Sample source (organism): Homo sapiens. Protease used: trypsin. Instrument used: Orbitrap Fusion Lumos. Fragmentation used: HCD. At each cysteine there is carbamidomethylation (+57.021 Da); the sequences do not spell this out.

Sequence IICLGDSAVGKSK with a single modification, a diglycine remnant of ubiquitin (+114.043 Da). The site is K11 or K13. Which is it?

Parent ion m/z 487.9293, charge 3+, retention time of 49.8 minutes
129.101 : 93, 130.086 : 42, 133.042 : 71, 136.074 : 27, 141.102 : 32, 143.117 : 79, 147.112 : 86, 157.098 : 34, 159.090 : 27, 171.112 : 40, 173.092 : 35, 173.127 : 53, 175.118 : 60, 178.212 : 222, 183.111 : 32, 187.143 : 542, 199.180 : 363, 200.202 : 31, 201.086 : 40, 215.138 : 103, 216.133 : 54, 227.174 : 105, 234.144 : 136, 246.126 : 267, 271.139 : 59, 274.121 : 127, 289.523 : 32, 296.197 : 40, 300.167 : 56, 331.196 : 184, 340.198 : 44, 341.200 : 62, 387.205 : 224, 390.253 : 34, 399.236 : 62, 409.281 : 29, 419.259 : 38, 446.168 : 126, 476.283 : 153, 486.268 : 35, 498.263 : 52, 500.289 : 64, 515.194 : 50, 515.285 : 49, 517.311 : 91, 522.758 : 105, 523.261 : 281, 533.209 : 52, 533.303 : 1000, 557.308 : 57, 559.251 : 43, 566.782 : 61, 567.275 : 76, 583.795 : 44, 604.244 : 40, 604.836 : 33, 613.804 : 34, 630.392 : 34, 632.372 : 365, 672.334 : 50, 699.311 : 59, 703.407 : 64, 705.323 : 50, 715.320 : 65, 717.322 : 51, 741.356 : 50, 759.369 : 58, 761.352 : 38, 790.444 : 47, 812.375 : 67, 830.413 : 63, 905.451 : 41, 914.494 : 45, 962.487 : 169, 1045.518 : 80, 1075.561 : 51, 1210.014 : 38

The fragment evidence, y1 at 147.112 and y2 at 234.144, agrees with K11 but not with K13. Site assignment: K11 (IICLGDSAVGK(+114.04)SK).

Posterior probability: 0.99
Assignments:
129.10: y1-H2O
130.09: y1-NH3
133.04: C(cam) immonium
143.12: internal-LG-CO
147.11: y1
157.10: internal-VG
171.11: internal-LG
199.18: a2
216.13: y2-H2O
227.17: b2
234.14: y2
246.13: internal-IC-CO
274.12: internal-IC
300.17: internal-GK(+114.04)
387.21: b3
399.24: internal-VGK(+114.04)
446.17: internal-CLGD
476.28: y3
486.27: internal-VGK(+114.04)S
500.29: b4
515.29: y4-H2O
533.30: y4
557.31: b5
632.37: y5
672.33: b6
703.41: y6
741.36: b7-H2O
759.37: b7
790.44: y7
830.41: b8
962.49: y9
1075.56: y10